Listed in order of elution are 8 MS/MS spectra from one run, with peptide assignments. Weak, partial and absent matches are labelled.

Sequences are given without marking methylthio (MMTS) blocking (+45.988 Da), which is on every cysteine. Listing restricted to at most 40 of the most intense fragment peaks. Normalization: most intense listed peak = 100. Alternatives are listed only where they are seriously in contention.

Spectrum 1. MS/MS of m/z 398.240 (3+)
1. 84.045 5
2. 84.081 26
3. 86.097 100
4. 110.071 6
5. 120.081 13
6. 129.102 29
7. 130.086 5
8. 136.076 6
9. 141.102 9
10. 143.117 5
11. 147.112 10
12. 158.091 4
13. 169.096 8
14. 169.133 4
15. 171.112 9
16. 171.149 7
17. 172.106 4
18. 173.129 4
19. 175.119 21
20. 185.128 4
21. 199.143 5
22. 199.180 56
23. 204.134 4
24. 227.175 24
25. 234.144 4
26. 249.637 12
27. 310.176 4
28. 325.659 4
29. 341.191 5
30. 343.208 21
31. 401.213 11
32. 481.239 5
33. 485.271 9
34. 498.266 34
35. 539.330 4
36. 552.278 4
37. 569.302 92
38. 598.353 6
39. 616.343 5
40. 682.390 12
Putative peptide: not identified
Neutral mass: 1191.698 Da

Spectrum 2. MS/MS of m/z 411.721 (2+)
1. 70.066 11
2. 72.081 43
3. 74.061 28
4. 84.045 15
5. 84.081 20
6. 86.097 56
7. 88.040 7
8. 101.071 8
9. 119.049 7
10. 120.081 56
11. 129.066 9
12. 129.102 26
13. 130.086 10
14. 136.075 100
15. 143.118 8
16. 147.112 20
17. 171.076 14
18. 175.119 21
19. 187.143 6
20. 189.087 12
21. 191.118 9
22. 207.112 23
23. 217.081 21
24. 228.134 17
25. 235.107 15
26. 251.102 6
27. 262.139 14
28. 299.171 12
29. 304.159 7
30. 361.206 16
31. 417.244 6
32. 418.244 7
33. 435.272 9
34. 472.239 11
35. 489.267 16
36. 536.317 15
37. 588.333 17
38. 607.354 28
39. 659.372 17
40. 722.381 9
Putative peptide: SFGGIVDK [0.75]; other [0.25]
Neutral mass: 821.427 Da
Labelled peaks: 120.08 imm F, 86.10 imm L/I, 72.08 imm V, 129.10 y1-H2O, 207.11 a2, 84.08 imm K-NH3, 147.11 y1, 588.33 y6, 228.13 int. GGI, 361.21 y3, 235.11 b2, 262.14 y2, 130.09 y1-NH3, 88.04 imm D
Looks chimeric with: TDATFIR, 2+, precursor 412.22. Ions: 175.12 y1, 217.08 b2, 435.27 y3, 536.32 y4, 607.35 y5, 722.38 y6

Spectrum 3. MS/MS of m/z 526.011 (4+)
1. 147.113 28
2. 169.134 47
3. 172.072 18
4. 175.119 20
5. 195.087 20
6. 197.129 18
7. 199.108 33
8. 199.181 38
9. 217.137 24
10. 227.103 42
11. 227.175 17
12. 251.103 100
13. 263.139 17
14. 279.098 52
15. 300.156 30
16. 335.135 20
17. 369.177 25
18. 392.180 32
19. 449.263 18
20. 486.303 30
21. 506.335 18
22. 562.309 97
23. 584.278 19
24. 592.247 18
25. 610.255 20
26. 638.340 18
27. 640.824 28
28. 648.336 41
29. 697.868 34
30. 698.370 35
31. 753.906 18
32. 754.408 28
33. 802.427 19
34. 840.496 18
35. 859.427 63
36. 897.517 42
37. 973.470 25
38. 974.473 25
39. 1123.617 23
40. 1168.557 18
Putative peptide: no confident match
Neutral mass: 2100.015 Da

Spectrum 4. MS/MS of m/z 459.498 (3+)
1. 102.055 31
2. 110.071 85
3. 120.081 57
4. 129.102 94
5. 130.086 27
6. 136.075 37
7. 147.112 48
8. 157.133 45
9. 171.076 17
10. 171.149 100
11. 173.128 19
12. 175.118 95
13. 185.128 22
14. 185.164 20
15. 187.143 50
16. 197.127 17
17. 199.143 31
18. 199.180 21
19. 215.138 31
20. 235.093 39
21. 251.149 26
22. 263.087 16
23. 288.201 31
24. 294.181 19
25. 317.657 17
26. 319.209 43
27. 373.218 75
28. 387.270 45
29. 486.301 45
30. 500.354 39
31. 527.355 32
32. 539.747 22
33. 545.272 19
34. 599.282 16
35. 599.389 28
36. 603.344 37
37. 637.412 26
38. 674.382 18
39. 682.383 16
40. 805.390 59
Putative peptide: unidentified
Neutral mass: 1375.472 Da

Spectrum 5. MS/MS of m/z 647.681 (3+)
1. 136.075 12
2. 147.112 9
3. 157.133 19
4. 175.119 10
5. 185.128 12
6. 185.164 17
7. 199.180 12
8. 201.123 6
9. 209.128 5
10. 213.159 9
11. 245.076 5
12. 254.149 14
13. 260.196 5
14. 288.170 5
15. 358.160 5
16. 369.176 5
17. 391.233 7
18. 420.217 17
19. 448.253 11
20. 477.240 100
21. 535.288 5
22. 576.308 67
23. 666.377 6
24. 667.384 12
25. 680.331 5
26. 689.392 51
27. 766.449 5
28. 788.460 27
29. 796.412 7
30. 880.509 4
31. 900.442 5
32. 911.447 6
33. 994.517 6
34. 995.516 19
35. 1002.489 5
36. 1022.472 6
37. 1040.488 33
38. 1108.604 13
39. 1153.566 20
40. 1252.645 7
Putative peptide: unidentified
Neutral mass: 1940.021 Da

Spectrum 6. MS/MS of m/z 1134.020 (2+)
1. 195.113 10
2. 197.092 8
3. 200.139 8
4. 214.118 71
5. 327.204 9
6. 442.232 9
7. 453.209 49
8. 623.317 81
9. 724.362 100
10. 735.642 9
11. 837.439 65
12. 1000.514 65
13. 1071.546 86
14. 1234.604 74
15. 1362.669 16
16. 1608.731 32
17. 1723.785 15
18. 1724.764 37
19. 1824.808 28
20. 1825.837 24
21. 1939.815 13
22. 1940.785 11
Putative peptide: unassigned
Neutral mass: 2266.025 Da

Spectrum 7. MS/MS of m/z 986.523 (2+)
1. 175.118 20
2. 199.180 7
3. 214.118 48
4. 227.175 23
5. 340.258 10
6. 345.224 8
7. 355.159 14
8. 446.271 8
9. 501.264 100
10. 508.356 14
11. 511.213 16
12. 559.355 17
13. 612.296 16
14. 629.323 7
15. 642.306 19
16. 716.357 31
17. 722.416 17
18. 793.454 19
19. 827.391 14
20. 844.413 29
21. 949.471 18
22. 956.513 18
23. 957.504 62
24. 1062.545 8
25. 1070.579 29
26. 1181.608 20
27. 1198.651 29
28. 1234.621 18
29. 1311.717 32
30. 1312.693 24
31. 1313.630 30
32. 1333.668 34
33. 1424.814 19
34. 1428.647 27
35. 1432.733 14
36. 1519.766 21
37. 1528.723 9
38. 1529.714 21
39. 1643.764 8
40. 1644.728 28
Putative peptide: unidentified
Neutral mass: 1971.031 Da

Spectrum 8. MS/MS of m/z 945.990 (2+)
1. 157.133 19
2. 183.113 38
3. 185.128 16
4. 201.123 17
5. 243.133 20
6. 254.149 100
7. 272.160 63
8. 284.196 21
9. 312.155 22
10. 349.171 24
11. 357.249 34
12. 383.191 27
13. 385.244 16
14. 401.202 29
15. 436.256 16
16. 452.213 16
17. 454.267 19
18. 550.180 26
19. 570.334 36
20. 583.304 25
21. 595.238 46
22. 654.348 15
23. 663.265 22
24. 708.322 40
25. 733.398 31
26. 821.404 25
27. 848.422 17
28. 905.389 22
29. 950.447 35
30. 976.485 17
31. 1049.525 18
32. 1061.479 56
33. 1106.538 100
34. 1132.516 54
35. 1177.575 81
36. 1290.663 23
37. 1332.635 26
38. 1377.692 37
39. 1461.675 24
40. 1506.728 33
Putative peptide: unassigned
Neutral mass: 1889.965 Da

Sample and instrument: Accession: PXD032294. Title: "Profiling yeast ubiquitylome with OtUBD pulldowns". Source organism: Saccharomyces cerevisiae. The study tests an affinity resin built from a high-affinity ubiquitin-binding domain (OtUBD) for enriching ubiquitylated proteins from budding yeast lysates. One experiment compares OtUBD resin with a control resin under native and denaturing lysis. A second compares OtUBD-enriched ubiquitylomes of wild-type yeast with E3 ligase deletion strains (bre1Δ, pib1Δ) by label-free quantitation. Sample details: material: whole cell lysate, affinity pulldown eluate; medium: YPD; time: mid-exponential phase. Peptides were generated by digestion with trypsin. Data were collected on Q Exactive.